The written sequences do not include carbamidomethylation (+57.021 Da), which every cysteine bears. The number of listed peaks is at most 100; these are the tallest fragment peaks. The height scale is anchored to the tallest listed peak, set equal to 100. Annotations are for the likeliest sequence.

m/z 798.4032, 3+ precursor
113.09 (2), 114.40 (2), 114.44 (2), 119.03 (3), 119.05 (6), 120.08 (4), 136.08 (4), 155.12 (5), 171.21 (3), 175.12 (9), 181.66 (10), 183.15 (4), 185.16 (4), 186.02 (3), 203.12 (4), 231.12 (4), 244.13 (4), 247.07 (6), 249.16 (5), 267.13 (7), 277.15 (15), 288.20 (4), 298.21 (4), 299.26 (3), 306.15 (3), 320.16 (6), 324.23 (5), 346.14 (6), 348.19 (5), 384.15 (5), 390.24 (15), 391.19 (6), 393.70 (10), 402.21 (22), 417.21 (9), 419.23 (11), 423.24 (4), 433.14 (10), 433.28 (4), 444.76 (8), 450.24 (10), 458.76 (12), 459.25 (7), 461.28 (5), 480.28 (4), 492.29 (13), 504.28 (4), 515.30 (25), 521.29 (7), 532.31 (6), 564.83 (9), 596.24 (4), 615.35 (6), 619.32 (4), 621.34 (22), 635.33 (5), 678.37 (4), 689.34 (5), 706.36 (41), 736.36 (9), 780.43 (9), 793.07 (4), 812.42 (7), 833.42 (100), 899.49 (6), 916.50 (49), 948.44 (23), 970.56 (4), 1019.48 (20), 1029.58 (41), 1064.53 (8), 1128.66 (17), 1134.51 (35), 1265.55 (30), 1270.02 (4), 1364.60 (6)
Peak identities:
* 175.12 = y1 +R
* 288.20 = y2 +I
* 492.29 = y4 +GF
* 621.34 = y5 +E
* 736.36 = y6 +D
* 833.42 = y7 +P
* 417.21 = y7++
* 948.44 = y8 +D
* 1019.48 = y9 +A
* 1134.51 = y10 +D
* 1265.55 = y11 +M
* 1364.60 = y12 +V
* 450.24 = b4
* 521.29 = b5 +A
* 635.33 = b6 +N
* 706.36 = b7 +A
* 402.21 = b8++ +P
* 916.50 = b9 +L
* 458.76 = b9++
* 1029.58 = b10 +L
* 515.30 = b10++
* 1128.66 = b11 +V
* 564.83 = b11++
* 689.34 = b7-NH3
* 393.70 = b8-NH3++
* 678.37 = a7
* 203.12 = internal-VM-CO
* 231.12 = internal-VM
* 247.07 = internal-MD
* 324.23 = internal-PLL
* 346.14 = internal-VMD
* 433.14 = internal-MDAD
* 120.08 = imm F
Plausible peptides:
- ALHQANAPLLVMDADPDEGFIR - 0.99
Chemical formula: C105H165N29O33S
Backbone bonds with an ion: 17 of 21
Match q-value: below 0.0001
Protein's organism: Mycobacterium tuberculosis
Neutral mass: 2392.188 Da

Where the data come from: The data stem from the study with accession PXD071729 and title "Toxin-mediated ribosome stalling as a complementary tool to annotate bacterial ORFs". The material is from Mycobacterium tuberculosis H37Rv. Protease for the digest: trypsin. Instrument for these spectra: Orbitrap Eclipse.